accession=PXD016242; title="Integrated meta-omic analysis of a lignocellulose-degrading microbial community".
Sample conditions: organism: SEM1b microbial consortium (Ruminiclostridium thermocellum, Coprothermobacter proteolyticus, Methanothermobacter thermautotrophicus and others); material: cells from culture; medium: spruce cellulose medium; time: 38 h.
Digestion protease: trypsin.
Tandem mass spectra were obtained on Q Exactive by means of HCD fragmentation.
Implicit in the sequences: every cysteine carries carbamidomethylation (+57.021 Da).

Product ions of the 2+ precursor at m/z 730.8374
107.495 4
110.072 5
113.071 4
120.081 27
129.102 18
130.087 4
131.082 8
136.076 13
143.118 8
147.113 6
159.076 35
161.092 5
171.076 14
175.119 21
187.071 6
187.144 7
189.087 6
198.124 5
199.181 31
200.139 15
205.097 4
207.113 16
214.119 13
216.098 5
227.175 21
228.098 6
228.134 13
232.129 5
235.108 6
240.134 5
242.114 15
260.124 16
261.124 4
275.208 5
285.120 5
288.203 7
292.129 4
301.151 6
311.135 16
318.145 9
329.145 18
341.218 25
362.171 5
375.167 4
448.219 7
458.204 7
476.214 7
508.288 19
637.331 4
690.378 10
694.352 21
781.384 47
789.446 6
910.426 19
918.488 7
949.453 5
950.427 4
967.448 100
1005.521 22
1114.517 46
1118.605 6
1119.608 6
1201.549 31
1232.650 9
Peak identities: {"120.081": "immonium F", "131.082": "a2", "136.076": "immonium Y", "159.076": "b2", "161.092": "int TS-CO", "171.076": "int TS-H2O", "175.119": "y1", "187.071": "int GE", "189.087": "int TS", "205.097": "int FG", "207.113": "int SF-CO", "232.129": "a3", "235.108": "int SF", "242.114": "b3-H2O", "260.124": "b3", "288.203": "y2", "292.129": "int SFG", "329.145": "b4-H2O", "476.214": "b5-H2O", "508.288": "y4", "637.331": "y5", "694.352": "y6", "781.384": "y7", "910.426": "y8", "950.427": "y9-NH3", "967.448": "y9", "1114.517": "y10", "1201.549": "y11"}
Putative peptide: TGTSFGESGEGYLR
Confidence in the match: 0.99
Modifications: none
Chemical formula: C62H93N17O24
Calculated monoisotopic mass: 1459.6579 Da
Matched intensity: 61%
Cleavages seen: 11 of 13
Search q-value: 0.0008
Protein: Aminotransferase (COPRO5265_1194, B5Y9Q5)
Organism: Coprothermobacter proteolyticus
Observed mass: 1459.660 Da
Cleavage: one end was not made by the enzyme